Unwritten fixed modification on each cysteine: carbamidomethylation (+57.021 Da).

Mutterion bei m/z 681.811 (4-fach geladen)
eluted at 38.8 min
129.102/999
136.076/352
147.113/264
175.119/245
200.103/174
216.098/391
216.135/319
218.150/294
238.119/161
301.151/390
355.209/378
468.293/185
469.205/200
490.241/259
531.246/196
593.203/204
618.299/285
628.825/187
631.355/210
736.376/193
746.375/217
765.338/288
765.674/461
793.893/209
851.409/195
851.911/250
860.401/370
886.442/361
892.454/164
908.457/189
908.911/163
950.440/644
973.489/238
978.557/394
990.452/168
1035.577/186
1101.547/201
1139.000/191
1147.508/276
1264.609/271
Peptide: SQSKPGCYDN(+0.98)GKHYQINQQWER, 0.99
Share of listed intensity explained: 46%
Cleavages seen: 12 of 21
Protein match: Fibronectin (FN1, P02751)
Position in protein: 46-67
Measured neutral mass: 2723.215 Da
Explained peaks:
Y immonium: 136.076
y_1: 175.119
b_2: 216.098
internal-N(+0.98)GK: 301.151
y_3: 490.241
internal-PGCYD: 593.203
y_4: 618.299
y_18+++: 765.338
y_18+++ isotope: 765.674
y_12++: 793.893
y_13++: 851.409
y_13++ isotope: 851.911
y_6: 860.401
y_7: 973.489
y_15++: 990.452
y_8: 1101.547
y_18-NH3++: 1139.000
y_18++: 1147.508
y_9: 1264.609

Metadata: The biological source of the sample is Homo sapiens. Recorded for this sample: clinical group: histologically normal; time: fetal; material: gut; extract: basic reversed-phase peptide fractionation; method: basic reversed-phase fractionation, LTQ Orbitrap Elite; fraction: 14. The peptide ions were fragmented by HCD.